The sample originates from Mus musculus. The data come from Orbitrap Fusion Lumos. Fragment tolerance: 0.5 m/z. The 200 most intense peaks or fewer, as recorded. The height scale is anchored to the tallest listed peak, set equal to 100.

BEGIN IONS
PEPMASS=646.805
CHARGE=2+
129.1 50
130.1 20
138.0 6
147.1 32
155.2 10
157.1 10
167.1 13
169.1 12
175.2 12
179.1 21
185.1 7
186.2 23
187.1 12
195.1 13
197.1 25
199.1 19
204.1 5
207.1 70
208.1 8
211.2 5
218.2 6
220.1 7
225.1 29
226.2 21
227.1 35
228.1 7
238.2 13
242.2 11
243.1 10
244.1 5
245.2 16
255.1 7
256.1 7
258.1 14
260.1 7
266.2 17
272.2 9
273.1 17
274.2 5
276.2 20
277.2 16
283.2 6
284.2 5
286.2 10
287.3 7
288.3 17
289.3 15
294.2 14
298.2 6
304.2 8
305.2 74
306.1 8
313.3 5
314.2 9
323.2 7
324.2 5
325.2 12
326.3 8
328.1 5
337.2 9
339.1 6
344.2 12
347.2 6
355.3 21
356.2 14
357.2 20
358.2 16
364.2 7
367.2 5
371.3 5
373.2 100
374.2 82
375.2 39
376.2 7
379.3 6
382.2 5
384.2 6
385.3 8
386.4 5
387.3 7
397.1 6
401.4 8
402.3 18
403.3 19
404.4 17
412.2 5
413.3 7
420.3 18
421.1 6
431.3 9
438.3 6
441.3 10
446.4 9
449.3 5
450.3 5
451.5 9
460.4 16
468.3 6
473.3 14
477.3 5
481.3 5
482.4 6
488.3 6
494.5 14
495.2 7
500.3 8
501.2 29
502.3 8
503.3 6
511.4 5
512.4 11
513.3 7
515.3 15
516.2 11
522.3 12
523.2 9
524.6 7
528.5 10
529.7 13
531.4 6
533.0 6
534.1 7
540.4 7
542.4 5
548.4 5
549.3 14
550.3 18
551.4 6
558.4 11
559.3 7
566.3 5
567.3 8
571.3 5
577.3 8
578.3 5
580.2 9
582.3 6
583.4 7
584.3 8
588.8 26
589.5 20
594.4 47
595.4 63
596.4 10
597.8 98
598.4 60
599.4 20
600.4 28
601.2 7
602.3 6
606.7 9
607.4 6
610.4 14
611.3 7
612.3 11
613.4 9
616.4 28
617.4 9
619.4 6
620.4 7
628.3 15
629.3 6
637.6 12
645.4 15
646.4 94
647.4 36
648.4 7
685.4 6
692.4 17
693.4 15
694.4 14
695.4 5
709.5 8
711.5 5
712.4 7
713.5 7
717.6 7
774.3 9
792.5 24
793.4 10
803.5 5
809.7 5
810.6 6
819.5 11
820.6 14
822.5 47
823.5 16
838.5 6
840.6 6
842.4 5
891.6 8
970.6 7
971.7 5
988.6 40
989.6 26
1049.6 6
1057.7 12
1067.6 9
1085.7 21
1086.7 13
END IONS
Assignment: HS[Phospho]PVFSGKPEK (almost certain, 99%)
Elemental formula: C55H86N15O19P
Bonds covered: 7 of 10
Observed mass: 1291.595 Da
Assigned peaks:
129.1: y1-H2O
147.1: y1
207.1: b2-H3PO4
276.2: y2
304.2: b3-H3PO4
305.2: b2
373.2: y3
384.2: b3-H2O
402.3: b3
403.3: b4-H3PO4
446.4: y8 2+
501.2: b4
502.3: b4 isotope
540.4: y5-H2O
550.3: b5-H3PO4
551.4: b5-H3PO4 isotope
558.4: y5
597.8: precursor-H3PO4 2+
774.3: b7-H2O
792.5: y7
793.4: y7 isotope
822.5: b8-H3PO4
823.5: b8-H3PO4 isotope
891.6: y8
970.6: y9-H2O
971.7: y9-H2O isotope
988.6: y9
989.6: y9 isotope